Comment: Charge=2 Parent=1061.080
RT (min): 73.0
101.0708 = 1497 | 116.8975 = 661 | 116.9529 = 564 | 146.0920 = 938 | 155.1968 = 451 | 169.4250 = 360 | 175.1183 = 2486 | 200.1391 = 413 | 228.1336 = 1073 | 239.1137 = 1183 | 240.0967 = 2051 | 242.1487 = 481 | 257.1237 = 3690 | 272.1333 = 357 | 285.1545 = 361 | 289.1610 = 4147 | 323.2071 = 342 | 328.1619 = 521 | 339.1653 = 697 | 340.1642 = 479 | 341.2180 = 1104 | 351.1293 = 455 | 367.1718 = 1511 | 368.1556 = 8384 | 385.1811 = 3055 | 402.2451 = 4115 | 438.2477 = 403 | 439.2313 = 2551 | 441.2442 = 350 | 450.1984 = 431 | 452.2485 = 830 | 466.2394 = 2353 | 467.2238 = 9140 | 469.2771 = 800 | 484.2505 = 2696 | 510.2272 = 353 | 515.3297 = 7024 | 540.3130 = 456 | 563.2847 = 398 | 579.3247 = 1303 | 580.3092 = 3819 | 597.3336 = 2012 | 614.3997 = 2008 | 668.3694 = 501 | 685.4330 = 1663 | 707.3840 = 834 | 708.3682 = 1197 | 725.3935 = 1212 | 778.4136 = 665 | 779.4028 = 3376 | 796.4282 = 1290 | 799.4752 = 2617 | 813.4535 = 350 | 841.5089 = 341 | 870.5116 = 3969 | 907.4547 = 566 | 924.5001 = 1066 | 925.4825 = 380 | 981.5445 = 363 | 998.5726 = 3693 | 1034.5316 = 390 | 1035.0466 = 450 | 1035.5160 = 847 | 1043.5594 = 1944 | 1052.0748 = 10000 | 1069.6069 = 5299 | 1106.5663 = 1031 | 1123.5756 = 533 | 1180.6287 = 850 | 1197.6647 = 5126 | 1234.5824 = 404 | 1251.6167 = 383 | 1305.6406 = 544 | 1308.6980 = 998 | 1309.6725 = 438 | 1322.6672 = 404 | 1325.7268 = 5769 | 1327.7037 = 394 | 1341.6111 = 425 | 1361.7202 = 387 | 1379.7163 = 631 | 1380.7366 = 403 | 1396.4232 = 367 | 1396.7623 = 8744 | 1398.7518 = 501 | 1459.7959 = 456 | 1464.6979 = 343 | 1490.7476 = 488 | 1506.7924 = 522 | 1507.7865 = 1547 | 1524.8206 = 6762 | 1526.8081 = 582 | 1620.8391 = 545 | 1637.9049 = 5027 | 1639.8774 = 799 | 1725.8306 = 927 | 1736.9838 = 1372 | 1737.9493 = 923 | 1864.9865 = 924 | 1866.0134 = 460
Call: QQQVLQAQQAQANAVLLNR - 0.99
Molecular formula: C89H153N31O29; Bond coverage: 17 of 18; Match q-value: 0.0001; Measured neutral mass: 2120.145 Da; Order not shown by the fragments: none
Fragment matches:
- a1, 101.0708
- y1, 175.1183
- internal QV-CO, 200.1391
- internal QV, 228.1336
- b2-H2O, 239.1137
- b2-NH3, 240.0967
- internal LQ, 242.1487
- b2, 257.1237
- y2-NH3, 272.1333
- internal NAV, 285.1545
- y2, 289.1610
- internal QAQ, 328.1619
- internal QVL, 341.2180
- b3-H2O, 367.1718
- b3-NH3, 368.1556
- b3, 385.1811
- y3, 402.2451
- internal LQAQ, 441.2442
- b4-H2O, 466.2394
- b4-NH3, 467.2238
- internal QQVL, 469.2771
- b4, 484.2505
- y4, 515.3297
- b5-H2O, 579.3247
- b5-NH3, 580.3092
- b5, 597.3336
- y5, 614.3997
- y6, 685.4330
- b6-H2O, 707.3840
- b6-NH3, 708.3682
- b6, 725.3935
- b7-H2O, 778.4136
- b7-NH3, 779.4028
- b7, 796.4282
- y7, 799.4752
- y8, 870.5116
- b8-NH3, 907.4547
- y9-NH3, 981.5445
- y9, 998.5726
- b9-H2O, 1034.5316
- b9-NH3, 1035.5160
- prec-H2O^2, 1052.0748
- y10, 1069.6069
- b10-NH3, 1106.5663
- b10, 1123.5756
- y11, 1197.6647
- b12-NH3, 1305.6406
- y12-NH3, 1308.6980
- b12, 1322.6672
- y12, 1325.7268
- y13, 1396.7623
- y14, 1524.8206
- y15, 1637.9049
- y16, 1736.9838

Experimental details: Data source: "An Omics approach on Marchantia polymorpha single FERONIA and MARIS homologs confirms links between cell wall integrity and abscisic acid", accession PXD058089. Organism of origin: Marchantia polymorpha. Sample conditions: run type: fraction series; material: thallus with rhizoids; pooled conditions: Tak-1, Tak-2, Mpfer-1, Mpmri-1; extract: strong cation exchange fractionation; fraction: SCX fraction 5. Proteins were proteolysed with trypsin. The spectra come from Q Exactive Plus, and fragmentation was by HCD.